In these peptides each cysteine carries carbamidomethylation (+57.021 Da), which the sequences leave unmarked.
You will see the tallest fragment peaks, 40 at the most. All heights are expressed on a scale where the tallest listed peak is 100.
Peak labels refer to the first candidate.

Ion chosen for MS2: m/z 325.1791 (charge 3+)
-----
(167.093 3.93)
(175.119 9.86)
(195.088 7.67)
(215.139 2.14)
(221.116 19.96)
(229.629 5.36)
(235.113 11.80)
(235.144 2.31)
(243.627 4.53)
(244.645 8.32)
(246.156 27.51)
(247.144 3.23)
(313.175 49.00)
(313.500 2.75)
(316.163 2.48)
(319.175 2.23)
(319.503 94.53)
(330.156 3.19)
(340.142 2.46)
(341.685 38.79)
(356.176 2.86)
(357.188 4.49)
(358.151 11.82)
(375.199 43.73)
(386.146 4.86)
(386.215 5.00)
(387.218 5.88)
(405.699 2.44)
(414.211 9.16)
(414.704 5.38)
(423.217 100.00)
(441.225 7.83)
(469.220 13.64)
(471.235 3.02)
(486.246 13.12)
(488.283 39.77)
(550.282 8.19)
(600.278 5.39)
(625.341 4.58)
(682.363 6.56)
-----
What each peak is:
mz,ion
167.093,internal-GH-CO
175.119,y1
195.088,internal-GH
235.113,b4-NH3^2
243.627,b4^2
244.645,y4^2
246.156,y2
313.175,y5^2
319.175,p-H2O^3
319.503,p-NH3^3
341.685,y6^2
356.176,b6-NH3^2
357.188,y3-H2O
358.151,internal-YGH
375.199,y3
414.211,y7-H2O^2
414.704,y7-NH3^2
423.217,y7^2
469.220,b4-NH3
471.235,internal-YGHL
486.246,b4
488.283,y4
625.341,y5
682.363,y6
First choice: KYGHLEAR
Confidence: near certain, 99%
Other possibilities: -
Molecular formula: C43H68N14O12
Explained intensity: 86%
Protein's organism: Toxoplasma gondii
Neutral mass: 972.515 Da

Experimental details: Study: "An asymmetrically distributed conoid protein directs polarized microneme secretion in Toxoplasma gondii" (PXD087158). Derived from Toxoplasma gondii ME49. Recorded for this sample: extract: streptavidin enrichment of biotinylated proteins, in-gel tryptic digest. The peptides result from digestion with trypsin.